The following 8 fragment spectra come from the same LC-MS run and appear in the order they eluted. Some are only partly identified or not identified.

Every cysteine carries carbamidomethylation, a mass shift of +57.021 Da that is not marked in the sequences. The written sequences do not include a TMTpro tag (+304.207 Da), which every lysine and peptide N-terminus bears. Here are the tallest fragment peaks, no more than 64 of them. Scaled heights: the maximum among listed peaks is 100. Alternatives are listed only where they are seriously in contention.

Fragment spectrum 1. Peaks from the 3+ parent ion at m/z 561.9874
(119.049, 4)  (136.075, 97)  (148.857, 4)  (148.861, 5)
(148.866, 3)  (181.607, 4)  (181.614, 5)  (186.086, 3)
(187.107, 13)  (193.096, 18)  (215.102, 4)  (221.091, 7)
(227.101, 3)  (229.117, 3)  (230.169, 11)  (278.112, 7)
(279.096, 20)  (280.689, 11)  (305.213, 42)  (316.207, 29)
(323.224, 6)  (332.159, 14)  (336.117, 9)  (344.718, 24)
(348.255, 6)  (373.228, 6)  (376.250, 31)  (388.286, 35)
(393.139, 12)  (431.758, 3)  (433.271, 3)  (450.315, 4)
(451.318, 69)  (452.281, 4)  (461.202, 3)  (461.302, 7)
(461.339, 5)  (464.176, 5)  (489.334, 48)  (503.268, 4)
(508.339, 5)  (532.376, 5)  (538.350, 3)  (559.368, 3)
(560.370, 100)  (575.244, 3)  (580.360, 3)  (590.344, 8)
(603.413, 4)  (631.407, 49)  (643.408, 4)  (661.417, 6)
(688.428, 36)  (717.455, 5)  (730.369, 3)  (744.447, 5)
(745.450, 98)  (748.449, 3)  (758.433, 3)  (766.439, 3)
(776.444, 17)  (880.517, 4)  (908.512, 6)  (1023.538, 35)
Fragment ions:
y1 +K 451.318
y3 +VE(-h2o) 661.417
y4 +D 776.444
b1 +A 376.250
b2 +L 489.334
b3 +A 560.370
b4 +A 631.407
b5 +G 688.428
b6 +G 745.450
b7 +Y 908.512
b8 +D 1023.538
y3-H2O 643.408
y4-H2O 758.433
a1 348.255
a2 461.339
a3 532.376
a4 603.413
a6 717.455
a7 880.517
AGG internal 186.086
DV-CO internal 187.107
GY-CO internal 193.096
DV internal 215.102
GY internal 221.091
GGY internal 278.112
YD internal 279.096
GYD internal 336.117
GGYD internal 393.139
imm Y 136.075
tag ion 305.213
Call: ALAAGGYDVE(-h2o)K, 65%

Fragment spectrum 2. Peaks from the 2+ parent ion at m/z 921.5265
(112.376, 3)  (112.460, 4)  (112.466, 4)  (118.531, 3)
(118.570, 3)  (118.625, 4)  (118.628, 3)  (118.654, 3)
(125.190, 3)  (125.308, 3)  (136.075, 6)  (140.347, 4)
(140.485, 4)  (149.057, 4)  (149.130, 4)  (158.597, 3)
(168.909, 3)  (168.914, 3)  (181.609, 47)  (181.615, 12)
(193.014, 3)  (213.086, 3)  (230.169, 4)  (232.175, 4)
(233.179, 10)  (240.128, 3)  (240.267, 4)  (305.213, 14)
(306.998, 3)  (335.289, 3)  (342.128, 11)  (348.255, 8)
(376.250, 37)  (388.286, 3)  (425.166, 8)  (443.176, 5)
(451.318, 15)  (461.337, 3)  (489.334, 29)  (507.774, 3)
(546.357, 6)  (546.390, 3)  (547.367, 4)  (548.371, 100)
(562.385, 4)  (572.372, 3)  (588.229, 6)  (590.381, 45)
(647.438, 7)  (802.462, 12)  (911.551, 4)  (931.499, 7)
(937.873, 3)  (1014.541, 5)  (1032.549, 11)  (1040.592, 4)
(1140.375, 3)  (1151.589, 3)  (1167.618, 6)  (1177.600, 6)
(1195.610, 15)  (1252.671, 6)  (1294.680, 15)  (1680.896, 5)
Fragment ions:
y1 +K 451.318
y2 +P 548.371
y3 +V 647.438
y5 +TY 911.551
y6 +E 1040.592
y8 +PD 1252.671
b1 +A 376.250
b2 +L 489.334
b3 +T 590.381
b5 +PD 802.462
b6 +E 931.499
b7 +T 1032.549
b8 +Y 1195.610
b9 +V 1294.680
b3-H2O 572.372
b7-H2O 1014.541
b8-H2O 1177.600
a1 348.255
a2 461.337
a3 562.385
a8 1167.618
PD internal 213.086
PDE internal 342.128
TPDE internal 443.176
imm Y 136.075
tag ion 305.213
Call: ALTPDETYVPK, 99%
Share of listed intensity explained: 65%

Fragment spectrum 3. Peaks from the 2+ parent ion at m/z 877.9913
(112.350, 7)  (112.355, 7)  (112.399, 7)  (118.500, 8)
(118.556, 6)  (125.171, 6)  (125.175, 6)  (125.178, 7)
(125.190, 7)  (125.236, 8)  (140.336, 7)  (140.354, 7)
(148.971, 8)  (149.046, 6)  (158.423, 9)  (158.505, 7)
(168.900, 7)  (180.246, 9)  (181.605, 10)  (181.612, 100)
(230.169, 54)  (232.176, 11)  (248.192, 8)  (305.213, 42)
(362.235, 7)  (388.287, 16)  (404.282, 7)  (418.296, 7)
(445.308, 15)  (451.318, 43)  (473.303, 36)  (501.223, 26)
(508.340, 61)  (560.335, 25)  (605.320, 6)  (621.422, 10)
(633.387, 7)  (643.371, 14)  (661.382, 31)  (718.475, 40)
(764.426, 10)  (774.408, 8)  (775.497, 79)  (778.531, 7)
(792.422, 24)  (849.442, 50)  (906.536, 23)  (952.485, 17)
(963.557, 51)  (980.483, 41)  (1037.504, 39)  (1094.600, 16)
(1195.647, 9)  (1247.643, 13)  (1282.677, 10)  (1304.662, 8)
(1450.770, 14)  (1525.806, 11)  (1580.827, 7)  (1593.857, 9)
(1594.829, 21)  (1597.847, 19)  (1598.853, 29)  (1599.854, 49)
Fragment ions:
y1 +K 451.318
y2 +G 508.340
y3 +L 621.422
y4 +P 718.475
y5 +G 775.497
y6 +M 906.536
y7 +G 963.557
y8 +M 1094.600
y9 +T 1195.647
y10 +S 1282.677
b2 +PA 473.303
b3 +S 560.335
b4 +T 661.382
b5 +M 792.422
b6 +G 849.442
b7 +M 980.483
b8 +G 1037.504
b10 +PL 1247.643
b11 +G 1304.662
b4-H2O 643.371
b5-H2O 774.408
a2 445.308
a4 633.387
a5 764.426
a7 952.485
tag ion 305.213
Call: PASTMGMGPLGK, 99%
Share of listed intensity explained: 57%

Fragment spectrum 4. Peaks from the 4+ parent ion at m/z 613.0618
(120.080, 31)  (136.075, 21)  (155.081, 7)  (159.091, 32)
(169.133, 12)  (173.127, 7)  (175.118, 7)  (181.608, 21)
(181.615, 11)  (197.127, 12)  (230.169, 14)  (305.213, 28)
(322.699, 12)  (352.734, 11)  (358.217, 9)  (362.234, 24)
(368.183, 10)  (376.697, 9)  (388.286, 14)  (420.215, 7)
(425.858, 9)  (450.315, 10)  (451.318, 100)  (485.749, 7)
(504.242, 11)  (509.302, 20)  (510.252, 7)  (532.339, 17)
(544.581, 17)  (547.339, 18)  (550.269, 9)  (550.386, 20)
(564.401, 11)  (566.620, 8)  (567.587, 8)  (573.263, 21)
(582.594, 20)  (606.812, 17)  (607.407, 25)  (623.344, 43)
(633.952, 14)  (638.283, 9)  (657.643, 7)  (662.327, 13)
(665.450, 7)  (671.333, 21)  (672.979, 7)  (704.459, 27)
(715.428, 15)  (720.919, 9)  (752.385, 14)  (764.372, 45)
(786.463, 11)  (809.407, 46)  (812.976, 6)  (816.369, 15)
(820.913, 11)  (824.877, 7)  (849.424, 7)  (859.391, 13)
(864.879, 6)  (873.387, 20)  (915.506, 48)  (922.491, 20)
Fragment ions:
y1 +K 451.318
y2 +V 550.386
y3 +G 607.407
y4 +P 704.459
y4++ 352.734
y7++ +E(ca)NN 550.269
y8++ +I 606.812
y9++ +E 671.333
y10++ +W 764.372
y11++ +L 820.913
y12++ +G 849.424
b1 +G 362.234
b2 +F 509.302
b3 +N 623.344
b4 +E 752.385
b5 +G 809.407
b6 +L 922.491
y9-H2O++ 662.327
PG internal 155.081
imm F 120.080
imm W 159.091
tag ion 305.213
Call: GFNEGLWEIENNPGVK + a calcium ion in place of two protons (+37.947 Da) (site open), 90%

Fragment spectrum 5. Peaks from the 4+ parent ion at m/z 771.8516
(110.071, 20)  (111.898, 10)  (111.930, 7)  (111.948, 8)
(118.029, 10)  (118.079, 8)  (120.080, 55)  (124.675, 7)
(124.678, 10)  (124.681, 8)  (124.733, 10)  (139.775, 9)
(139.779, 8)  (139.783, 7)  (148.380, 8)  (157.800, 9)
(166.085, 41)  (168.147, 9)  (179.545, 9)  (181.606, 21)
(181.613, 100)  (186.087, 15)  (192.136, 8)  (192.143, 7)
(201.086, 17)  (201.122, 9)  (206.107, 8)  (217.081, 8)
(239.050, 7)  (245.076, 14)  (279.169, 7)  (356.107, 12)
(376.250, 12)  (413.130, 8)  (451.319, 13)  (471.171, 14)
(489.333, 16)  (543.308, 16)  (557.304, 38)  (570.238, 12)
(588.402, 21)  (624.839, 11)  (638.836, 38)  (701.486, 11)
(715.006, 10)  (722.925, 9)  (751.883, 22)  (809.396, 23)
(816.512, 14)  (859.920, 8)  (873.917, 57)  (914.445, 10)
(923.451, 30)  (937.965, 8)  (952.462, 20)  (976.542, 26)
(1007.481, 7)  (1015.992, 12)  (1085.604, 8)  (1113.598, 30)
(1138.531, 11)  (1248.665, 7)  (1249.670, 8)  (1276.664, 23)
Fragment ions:
y1 +F 166.085
y2 +I 279.169
b1 +A 376.250
b2 +L 489.333
b3 +V 588.402
b4 +L 701.486
b5 +D 816.512
b6 +C 976.542
b7 +H 1113.598
b7++ 557.304
b8 +Y 1276.664
b8++ 638.836
b10++ +PE 751.883
b11++ +D 809.396
b12++ +E 873.917
b13++ +V 923.451
b15++ +GQ 1015.992
b13-H2O++ 914.445
b15-NH3++ 1007.481
a7 1085.604
a8 1248.665
GQ internal 186.087
EA internal 201.086
ES internal 217.081
ED internal 245.076
PEDE internal 471.171
PEDEV internal 570.238
imm H 110.071
imm F 120.080
a8 isotope 1249.670
Call: ALVLDCHYPEDEVGQEDEAESDIF, 99%
Share of listed intensity explained: 59%

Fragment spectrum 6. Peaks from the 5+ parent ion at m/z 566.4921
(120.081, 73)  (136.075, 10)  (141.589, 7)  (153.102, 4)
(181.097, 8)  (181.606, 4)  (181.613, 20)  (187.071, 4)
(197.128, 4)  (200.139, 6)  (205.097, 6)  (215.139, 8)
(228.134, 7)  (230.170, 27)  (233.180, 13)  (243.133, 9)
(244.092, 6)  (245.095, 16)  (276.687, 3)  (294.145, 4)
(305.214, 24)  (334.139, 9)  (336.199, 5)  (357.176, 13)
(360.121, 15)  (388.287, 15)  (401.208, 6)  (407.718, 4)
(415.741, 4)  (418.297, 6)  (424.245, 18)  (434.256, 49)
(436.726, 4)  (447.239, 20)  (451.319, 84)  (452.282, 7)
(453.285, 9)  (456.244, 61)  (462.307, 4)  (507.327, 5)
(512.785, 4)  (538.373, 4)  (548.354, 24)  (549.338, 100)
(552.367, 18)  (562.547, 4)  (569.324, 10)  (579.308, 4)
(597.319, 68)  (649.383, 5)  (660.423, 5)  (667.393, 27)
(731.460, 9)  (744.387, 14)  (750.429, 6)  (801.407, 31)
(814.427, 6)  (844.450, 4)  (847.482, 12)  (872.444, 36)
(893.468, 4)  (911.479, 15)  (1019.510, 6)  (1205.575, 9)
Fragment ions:
y1 +K 451.319
y2 +T 552.367
y2++ 276.687
y3 +D 667.393
y4 +M(ox) 814.427
y4++ 407.718
y5 +P 911.479
y5++ 456.244
y6++ +L 512.785
b1 +E 434.256
b2 +Y 597.319
b3 +F 744.387
b4 +G 801.407
b5 +A 872.444
b6 +F 1019.510
b8 +GE 1205.575
y3-H2O 649.383
y4-CH4SO 750.429
y5-CH4SO 847.482
y5-H2O 893.468
y5-CH4SO++ 424.245
y5-H2O++ 447.239
b2-H2O 579.308
a2 569.324
a5 844.450
GE internal 187.071
NI-CO internal 200.139
FG internal 205.097
EI-CO internal 215.139
NI internal 228.134
EI internal 243.133
EN internal 244.092
PM(ox) internal 245.095
FGE internal 334.139
IEN internal 357.176
PM(ox)D internal 360.121
imm F 120.081
imm Y 136.075
tag ion 305.214
Call: EYFGAFGEIENIELPM(ox)DTK selected as M+1, 98%
Share of listed intensity explained: 71%

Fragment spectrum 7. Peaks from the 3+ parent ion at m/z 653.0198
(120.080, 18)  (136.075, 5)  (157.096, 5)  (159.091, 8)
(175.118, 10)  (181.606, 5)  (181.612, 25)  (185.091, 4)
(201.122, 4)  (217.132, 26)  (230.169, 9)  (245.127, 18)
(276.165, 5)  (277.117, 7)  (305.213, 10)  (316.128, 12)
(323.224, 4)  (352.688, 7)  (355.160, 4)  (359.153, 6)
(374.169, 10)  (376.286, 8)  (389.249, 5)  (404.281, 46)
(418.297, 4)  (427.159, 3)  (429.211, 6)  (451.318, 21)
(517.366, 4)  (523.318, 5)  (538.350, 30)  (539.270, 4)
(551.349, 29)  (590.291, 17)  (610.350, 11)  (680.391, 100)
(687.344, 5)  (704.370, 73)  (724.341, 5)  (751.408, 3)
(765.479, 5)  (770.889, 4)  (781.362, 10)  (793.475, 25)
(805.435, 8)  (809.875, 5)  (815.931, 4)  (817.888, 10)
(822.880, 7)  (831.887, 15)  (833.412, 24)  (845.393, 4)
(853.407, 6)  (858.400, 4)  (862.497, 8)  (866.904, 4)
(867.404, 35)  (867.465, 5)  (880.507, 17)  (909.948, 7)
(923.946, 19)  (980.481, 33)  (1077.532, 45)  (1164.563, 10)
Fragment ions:
y1 +R 175.118
y2 +T 276.165
y3 +I 389.249
y5 +PW(diox) 704.370
y5++ 352.688
y6 +E 833.412
y7 +F 980.481
y8 +P 1077.532
y8++ 539.270
y9 +S 1164.563
b1 +V 404.281
b2 +F 551.349
b3 +E 680.391
b4 +I 793.475
b5 +S 880.507
y4-NH3 590.291
y5-NH3 687.344
b5-H2O 862.497
a1 376.286
a4 765.479
SP-CO internal 157.096
SP internal 185.091
IS internal 201.122
PF-CO internal 217.132
PF internal 245.127
FE internal 277.117
PW(diox) internal 316.128
PFE internal 374.169
PW(diox)I internal 429.211
imm F 120.080
imm W 159.091
tag ion 305.213
Call: VFEISPFEPW(diox)ITR, 90%
Share of listed intensity explained: 68%

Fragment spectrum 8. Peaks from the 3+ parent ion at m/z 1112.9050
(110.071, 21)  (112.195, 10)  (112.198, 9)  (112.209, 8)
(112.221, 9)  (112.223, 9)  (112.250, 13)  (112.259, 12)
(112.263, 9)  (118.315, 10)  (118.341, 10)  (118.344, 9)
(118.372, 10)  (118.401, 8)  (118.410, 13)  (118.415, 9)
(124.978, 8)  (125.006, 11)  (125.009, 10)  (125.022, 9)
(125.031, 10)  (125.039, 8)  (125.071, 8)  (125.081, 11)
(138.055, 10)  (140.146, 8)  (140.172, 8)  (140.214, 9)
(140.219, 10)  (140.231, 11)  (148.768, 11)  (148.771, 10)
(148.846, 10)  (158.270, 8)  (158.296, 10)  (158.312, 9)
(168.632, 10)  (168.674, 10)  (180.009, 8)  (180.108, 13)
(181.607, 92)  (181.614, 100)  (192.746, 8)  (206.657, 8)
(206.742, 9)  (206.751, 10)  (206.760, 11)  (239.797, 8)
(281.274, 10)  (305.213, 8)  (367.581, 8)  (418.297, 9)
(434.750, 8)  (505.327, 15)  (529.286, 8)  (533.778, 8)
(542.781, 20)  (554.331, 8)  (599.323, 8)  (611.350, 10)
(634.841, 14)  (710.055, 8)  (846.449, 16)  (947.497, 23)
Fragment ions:
y2 +CK 611.350
b1 +I 418.297
b2 +S 505.327
b5 +PED 846.449
b6 +T 947.497
b7++ +H 542.781
b8++ +L 599.323
b9++ +A 634.841
b7-H2O++ 533.778
imm H 110.071
tag ion 305.213
Call: ISPEDTHLAVSQPLTEMFTSSFCK selected as M+3, 90%
Share of listed intensity explained: 19%

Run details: This sample is of Homo sapiens origin. Sample conditions: material: Merkel cell carcinoma cells. The sample was digested using trypsin. Fragmentation by HCD; spectra measured on Orbitrap Eclipse.